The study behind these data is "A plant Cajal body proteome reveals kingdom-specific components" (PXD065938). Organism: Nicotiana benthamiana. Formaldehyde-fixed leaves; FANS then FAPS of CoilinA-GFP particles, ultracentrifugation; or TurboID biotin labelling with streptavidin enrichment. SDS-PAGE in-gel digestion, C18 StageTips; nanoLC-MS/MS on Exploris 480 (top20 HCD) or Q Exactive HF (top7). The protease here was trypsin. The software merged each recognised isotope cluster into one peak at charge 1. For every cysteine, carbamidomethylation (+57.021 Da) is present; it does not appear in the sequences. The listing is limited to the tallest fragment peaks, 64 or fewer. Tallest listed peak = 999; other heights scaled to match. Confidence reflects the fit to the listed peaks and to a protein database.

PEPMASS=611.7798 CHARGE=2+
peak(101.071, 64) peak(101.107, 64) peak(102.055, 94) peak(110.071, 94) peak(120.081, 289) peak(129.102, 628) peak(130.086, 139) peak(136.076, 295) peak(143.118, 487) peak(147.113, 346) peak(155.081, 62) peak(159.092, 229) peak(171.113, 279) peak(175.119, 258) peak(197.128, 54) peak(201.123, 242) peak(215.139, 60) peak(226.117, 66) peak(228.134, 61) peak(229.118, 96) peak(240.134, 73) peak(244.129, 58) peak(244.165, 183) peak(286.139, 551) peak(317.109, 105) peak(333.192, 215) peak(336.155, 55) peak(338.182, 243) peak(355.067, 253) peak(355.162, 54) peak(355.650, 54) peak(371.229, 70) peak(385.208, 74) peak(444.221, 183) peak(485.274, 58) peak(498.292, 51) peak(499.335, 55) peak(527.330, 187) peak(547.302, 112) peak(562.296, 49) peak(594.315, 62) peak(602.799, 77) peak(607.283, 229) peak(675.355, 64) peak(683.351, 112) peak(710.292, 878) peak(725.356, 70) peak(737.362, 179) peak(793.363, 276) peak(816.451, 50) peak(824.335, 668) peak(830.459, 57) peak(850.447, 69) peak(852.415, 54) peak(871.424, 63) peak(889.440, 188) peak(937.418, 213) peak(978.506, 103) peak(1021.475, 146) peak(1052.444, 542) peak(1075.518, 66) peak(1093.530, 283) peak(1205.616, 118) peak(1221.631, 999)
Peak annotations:
175.119,y1 +R
338.182,y2 +Y
710.292,y5 +PCD
355.650,y5(2+)
824.335,y6 +N
937.418,y7 +I
1052.444,y8 +D
171.113,b2 +AV
286.139,b3 +D
143.118,a2
136.076,Imm-Y
Peptide: AVDINPCDYR (firm)
Elemental formula: C51H79N15O18S; Calculated mass: 1221.5448 Da; Mass error: +0.2 ppm; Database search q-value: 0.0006; Precursor neutral mass: 1221.545 Da